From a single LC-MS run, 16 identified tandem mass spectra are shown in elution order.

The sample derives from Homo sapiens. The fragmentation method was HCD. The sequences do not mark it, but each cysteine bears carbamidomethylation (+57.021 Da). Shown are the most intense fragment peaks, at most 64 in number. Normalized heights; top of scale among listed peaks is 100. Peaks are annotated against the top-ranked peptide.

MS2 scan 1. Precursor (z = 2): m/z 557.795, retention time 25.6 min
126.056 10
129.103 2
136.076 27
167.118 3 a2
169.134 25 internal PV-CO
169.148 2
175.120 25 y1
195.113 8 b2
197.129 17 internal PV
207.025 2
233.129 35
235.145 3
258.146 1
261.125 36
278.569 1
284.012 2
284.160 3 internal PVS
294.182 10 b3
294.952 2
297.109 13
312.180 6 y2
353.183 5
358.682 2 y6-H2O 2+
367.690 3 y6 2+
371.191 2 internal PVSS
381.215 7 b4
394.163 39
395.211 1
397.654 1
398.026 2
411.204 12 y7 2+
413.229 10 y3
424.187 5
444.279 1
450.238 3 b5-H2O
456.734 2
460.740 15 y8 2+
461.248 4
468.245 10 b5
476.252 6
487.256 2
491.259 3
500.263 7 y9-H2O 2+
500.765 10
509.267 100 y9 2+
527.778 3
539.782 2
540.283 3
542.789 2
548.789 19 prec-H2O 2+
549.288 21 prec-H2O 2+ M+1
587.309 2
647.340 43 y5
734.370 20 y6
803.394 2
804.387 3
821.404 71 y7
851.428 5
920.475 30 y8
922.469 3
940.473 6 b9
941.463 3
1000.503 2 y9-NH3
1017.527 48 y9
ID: PPVSSPHTHR
Match confidence: 0.99
Modified residues: none

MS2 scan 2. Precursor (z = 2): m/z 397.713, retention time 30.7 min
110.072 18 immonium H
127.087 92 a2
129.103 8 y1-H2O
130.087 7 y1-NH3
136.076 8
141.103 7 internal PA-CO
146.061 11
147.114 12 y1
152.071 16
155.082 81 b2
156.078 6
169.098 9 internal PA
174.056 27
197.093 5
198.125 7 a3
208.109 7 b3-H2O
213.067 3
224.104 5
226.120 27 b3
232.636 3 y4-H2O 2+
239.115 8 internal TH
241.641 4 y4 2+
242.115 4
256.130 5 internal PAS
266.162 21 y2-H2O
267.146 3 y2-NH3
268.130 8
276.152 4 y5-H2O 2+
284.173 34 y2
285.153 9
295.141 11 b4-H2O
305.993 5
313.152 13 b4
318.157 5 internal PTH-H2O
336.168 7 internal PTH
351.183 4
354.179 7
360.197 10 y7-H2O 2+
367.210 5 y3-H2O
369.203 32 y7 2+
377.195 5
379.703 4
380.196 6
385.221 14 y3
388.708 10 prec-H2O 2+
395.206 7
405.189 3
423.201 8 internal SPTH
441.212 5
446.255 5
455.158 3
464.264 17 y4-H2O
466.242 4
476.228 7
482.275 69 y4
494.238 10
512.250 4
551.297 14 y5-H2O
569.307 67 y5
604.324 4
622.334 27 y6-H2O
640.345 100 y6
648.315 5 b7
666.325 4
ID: GPASPTHK
Match confidence: 0.99
Modified residues: none

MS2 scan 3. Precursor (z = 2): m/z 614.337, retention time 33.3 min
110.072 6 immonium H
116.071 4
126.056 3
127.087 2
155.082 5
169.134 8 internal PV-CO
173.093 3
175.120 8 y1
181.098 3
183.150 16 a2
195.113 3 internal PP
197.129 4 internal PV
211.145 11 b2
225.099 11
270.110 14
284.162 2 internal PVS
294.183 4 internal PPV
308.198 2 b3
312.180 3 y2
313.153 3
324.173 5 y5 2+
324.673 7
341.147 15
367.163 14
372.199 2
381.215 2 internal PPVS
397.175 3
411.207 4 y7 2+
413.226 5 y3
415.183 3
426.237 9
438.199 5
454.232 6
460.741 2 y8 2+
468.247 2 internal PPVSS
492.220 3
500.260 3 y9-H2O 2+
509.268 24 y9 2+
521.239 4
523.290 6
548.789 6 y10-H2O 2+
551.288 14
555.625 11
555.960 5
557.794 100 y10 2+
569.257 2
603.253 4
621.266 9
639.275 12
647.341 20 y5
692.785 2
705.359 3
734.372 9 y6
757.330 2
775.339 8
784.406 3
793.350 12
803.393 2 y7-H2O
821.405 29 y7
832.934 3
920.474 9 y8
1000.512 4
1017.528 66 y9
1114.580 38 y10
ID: LPPVSSPHTHR
Match confidence: 0.99
Modified residues: none

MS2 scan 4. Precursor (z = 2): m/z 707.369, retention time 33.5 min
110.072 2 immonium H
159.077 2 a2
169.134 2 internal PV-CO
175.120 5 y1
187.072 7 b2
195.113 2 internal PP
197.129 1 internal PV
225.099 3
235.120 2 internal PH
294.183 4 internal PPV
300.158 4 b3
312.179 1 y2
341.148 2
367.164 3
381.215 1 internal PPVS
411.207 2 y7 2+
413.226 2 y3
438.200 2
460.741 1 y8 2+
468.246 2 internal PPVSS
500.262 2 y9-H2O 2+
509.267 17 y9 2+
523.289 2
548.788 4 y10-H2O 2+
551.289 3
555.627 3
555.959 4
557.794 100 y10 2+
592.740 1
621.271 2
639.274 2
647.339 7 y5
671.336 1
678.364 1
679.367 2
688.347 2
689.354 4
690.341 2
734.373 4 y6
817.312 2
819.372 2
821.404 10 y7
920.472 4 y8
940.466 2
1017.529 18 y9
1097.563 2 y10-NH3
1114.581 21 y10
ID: DALPPVSSPHTHR
Match confidence: 0.99
Modified residues: none

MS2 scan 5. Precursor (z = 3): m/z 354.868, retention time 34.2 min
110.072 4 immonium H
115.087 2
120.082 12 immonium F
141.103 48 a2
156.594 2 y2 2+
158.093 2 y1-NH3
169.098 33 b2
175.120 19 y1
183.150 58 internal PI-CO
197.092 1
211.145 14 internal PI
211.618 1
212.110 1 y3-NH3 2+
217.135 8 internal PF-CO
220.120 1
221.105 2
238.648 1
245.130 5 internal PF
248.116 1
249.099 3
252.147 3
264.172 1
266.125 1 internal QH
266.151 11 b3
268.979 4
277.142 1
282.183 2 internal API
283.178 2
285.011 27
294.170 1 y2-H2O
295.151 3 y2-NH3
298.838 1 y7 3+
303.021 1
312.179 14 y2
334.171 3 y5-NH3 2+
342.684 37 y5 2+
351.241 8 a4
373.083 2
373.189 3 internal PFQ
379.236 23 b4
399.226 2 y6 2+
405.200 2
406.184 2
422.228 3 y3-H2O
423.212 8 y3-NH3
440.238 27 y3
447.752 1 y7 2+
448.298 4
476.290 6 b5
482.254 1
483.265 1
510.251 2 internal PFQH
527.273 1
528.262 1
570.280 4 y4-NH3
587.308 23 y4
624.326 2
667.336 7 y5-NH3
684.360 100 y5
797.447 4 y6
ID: PAPIPFQHR
Match confidence: 0.99
Modified residues: none

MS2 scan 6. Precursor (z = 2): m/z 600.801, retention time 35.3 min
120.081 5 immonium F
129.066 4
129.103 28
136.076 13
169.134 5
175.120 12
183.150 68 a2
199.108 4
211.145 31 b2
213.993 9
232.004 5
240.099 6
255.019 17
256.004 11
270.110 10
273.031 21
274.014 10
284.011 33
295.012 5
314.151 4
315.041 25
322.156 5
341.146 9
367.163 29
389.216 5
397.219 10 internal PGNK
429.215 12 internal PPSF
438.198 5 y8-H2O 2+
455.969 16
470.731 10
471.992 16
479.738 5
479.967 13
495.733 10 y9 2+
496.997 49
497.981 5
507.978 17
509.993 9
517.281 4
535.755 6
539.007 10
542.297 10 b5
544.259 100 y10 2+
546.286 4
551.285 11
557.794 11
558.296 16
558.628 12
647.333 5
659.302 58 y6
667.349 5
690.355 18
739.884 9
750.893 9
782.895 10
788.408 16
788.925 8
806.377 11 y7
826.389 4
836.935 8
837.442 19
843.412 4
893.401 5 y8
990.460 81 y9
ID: LPPSFPGNKDE
Match confidence: 0.99
Modified residues: none

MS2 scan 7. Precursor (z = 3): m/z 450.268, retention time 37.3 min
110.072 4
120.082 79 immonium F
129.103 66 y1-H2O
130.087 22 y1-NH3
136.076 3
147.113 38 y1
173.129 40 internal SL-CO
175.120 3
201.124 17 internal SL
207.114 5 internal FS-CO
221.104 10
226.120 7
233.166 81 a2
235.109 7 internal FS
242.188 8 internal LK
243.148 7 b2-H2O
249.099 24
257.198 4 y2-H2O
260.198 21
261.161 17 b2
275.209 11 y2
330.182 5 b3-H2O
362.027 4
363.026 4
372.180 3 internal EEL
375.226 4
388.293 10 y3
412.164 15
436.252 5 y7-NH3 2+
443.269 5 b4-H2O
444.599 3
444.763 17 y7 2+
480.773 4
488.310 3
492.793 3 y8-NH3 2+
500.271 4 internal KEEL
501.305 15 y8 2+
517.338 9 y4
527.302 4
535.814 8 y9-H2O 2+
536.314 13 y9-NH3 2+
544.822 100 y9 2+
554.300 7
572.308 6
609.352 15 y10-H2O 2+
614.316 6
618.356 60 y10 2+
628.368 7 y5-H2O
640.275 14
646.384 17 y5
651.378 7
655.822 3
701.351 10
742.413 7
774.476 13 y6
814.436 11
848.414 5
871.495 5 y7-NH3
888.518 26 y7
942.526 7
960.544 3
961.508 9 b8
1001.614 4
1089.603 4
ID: LFSLNKEELKK
Match confidence: 0.99
Modified residues: none

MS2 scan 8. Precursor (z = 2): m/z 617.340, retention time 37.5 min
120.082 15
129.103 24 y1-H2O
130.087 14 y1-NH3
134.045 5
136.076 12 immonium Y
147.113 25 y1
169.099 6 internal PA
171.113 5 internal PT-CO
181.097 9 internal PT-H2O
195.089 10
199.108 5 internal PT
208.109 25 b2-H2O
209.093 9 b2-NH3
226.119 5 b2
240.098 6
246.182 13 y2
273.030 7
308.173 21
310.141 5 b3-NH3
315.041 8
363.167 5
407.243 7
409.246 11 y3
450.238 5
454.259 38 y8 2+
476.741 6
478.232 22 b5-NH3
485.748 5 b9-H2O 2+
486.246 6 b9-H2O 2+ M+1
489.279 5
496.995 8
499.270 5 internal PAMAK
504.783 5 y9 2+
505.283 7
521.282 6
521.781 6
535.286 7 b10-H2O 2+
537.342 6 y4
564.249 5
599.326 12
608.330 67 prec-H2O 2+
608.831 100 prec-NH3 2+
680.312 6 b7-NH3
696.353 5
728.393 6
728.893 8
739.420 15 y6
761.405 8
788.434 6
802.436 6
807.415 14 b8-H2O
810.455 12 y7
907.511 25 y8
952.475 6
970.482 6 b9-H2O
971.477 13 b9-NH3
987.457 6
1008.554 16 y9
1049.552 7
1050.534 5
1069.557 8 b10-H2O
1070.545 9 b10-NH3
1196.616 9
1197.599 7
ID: QPTPAMAKYVK
Match confidence: 0.99
Modified residues: none

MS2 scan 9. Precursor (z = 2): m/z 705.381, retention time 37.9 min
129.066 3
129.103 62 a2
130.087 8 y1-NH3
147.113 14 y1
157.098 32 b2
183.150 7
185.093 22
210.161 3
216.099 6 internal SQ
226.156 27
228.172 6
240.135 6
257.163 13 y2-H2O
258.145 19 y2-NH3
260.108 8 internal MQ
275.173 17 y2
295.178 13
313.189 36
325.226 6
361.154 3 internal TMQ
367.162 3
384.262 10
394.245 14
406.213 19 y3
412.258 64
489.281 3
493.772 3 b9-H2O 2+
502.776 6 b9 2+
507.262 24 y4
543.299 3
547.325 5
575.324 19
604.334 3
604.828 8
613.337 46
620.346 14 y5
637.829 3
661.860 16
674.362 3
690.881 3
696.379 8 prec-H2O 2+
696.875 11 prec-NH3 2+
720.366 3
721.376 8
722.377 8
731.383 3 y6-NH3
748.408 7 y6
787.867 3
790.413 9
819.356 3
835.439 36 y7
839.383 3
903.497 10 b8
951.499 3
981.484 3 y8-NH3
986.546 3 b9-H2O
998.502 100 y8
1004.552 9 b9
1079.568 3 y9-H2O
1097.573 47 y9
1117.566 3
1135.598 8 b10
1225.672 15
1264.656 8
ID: GVRVYSQLTMQK
Match confidence: 0.90
Modified residues: none

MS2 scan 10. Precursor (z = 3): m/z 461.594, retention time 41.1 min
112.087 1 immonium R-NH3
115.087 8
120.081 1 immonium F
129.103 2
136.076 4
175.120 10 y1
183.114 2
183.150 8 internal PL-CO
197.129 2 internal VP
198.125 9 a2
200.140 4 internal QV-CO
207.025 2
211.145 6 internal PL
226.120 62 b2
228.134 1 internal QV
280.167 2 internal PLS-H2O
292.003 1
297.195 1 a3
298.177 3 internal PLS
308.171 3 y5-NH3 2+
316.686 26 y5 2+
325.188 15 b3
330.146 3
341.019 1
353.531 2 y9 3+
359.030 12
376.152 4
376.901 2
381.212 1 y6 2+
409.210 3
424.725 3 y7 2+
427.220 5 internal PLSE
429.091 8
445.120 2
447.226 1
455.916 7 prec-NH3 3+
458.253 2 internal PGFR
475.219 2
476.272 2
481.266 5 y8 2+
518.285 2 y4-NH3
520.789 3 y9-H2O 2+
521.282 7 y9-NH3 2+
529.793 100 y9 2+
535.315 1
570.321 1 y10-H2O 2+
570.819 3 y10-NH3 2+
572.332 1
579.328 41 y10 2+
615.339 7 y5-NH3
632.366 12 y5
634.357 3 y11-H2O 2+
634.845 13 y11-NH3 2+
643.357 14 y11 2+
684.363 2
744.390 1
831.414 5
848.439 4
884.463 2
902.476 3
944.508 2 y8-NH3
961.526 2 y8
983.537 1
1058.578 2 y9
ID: PQVPLSEPGFRR
Match confidence: 0.99
Modified residues: none

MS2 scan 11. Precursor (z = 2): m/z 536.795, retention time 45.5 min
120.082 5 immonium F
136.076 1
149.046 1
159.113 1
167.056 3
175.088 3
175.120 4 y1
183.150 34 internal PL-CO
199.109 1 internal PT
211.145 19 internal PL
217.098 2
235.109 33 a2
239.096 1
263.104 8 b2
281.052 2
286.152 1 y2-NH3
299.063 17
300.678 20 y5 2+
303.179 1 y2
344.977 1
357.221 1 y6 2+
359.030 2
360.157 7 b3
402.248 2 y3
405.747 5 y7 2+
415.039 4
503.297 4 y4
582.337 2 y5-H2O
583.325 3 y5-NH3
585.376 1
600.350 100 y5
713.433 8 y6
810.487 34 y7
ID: DFPLPTVQR
Match confidence: 0.99
Modified residues: none

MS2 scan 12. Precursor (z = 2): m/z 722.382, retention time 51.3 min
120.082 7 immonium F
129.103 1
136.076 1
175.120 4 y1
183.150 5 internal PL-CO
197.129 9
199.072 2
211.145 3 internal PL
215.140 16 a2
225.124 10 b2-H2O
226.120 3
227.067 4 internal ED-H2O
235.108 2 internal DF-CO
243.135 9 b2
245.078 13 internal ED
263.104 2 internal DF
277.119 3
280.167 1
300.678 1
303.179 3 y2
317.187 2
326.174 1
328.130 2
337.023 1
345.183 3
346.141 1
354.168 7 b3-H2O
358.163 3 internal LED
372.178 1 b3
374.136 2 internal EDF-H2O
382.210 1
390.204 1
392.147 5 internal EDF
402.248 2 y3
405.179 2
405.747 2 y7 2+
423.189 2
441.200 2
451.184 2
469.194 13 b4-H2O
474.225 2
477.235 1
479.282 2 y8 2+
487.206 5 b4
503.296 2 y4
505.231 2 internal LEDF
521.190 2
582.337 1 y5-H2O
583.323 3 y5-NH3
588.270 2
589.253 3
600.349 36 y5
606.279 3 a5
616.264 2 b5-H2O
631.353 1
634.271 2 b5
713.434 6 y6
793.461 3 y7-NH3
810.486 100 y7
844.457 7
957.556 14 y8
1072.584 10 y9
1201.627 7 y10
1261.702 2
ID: ELEDFPLPTVQR
Match confidence: 0.99
Modified residues: none

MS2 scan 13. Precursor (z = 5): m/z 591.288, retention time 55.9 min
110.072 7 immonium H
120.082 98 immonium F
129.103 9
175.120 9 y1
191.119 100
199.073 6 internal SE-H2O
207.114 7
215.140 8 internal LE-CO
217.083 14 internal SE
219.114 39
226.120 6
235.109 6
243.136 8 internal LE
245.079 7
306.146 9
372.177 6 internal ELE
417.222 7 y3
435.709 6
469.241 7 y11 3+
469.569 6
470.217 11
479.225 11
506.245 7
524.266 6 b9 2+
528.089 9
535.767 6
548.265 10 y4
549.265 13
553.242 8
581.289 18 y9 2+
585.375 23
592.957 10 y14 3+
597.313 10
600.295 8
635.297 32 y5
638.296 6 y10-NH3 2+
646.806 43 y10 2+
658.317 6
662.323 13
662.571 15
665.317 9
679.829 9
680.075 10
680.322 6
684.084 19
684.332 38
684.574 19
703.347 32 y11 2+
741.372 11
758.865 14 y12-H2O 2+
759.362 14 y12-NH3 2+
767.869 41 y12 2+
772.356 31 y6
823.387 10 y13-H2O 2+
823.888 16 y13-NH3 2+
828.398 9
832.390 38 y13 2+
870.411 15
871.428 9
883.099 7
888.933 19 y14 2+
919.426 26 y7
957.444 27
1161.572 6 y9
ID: [Acetyl]-FLEKQQSGSELEELMNKFHSMNQR
Match confidence: 0.99
Modified residues: acetylation on the N-terminus

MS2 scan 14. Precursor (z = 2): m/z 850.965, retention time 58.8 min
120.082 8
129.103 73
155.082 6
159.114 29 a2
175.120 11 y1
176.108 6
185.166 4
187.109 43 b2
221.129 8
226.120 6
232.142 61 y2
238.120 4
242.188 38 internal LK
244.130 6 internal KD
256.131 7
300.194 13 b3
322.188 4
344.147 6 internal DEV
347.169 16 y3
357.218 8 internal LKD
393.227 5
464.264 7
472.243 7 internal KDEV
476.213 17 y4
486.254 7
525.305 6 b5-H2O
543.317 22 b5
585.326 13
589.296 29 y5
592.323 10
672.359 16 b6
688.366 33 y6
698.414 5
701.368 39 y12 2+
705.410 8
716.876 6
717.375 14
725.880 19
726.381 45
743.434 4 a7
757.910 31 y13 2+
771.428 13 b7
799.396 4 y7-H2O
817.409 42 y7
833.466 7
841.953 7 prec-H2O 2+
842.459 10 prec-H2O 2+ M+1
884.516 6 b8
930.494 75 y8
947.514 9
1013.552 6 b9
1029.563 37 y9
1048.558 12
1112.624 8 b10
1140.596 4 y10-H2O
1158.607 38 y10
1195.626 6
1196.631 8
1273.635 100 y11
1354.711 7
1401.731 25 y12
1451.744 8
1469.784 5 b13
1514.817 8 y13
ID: SVLKDEVLEVLEDGR
Match confidence: 0.99
Modified residues: none

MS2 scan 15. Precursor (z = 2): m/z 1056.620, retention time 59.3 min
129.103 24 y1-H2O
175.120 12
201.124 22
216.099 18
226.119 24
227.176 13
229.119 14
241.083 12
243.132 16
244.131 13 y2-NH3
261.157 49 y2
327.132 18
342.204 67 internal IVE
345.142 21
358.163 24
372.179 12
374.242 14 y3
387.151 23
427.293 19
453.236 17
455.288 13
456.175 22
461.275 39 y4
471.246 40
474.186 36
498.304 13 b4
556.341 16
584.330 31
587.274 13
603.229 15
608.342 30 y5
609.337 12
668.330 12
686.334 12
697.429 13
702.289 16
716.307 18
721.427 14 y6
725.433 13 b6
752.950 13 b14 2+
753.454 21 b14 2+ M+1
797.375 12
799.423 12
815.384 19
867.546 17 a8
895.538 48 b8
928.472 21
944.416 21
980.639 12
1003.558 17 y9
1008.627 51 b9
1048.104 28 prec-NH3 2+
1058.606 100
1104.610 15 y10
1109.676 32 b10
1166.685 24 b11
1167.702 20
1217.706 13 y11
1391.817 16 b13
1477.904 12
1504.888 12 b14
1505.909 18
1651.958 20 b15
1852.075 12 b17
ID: RIVENLGILTGPQLFSLNK
Match confidence: 0.99
Modified residues: none

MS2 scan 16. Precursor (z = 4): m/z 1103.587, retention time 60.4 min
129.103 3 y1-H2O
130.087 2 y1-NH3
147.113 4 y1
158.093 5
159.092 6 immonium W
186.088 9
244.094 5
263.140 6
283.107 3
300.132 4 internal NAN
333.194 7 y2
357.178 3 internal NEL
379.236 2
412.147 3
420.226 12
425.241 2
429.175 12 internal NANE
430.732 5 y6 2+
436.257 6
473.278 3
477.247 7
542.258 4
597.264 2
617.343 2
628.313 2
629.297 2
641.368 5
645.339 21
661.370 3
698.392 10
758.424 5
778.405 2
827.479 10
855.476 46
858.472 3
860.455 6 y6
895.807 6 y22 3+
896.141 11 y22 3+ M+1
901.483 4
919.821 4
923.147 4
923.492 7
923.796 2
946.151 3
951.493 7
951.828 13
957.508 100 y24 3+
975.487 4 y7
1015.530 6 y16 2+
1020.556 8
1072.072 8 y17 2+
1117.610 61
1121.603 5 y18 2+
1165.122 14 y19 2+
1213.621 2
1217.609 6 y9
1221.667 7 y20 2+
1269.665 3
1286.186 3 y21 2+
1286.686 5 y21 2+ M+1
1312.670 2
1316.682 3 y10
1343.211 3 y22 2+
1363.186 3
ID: [Carbamyl]-KYVKILYDFTARNANELSVLKDEVLEVLEDGRQWWK
Match confidence: 0.90
Modified residues: carbamylation on the N-terminus